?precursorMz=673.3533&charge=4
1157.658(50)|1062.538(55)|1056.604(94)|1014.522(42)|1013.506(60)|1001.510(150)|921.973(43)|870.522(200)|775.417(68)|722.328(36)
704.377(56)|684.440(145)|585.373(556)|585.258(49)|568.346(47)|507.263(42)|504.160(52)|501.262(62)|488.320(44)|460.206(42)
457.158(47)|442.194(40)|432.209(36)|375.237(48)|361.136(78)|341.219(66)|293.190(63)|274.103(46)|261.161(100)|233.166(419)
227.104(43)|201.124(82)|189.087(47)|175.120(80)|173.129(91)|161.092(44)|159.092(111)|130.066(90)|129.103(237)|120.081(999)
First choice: FLSTGDVKPEDDKTTWWVPLSLR - fairly high, 90%
Calculated monoisotopic mass: 2689.3752 Da | Mass error: +3.3 ppm | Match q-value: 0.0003 | From protein: Aminopeptidase (NCU02319, Q7S416) | Residues the ladder does not order: F1-L2, S3-K8, P9-T14, S21-L22
Ions assigned: Imm-F = 120.081; Imm-W = 159.092; int. ST-CO = 161.092; int. LS-CO = 173.129; y1 = 175.120; int. ST = 189.087; int. LS = 201.124; int. PE = 227.104; a2 = 233.166; b2 = 261.161; int. TGD = 274.103; y5++ = 293.190; int. STGD = 361.136; y3 = 375.237; int. PEDD = 457.158; int. DDKT = 460.206; y4 = 488.320; y5-NH3 = 568.346; y5 = 585.373; y6 = 684.440; y7 = 870.522; y15++ = 921.973; y8 = 1056.604; y9 = 1157.658

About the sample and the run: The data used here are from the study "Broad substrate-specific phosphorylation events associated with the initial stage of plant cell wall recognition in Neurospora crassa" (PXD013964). Sample from Neurospora crassa. Sample details: strain: FGSC 2489; genotype: wild type; medium: Vogel's salts, pre-grown on 2% sucrose; treatment: D-xylose; dose: 2 mM; time: 2 minute. The enzyme used for digestion was trypsin. Measured on Q Exactive.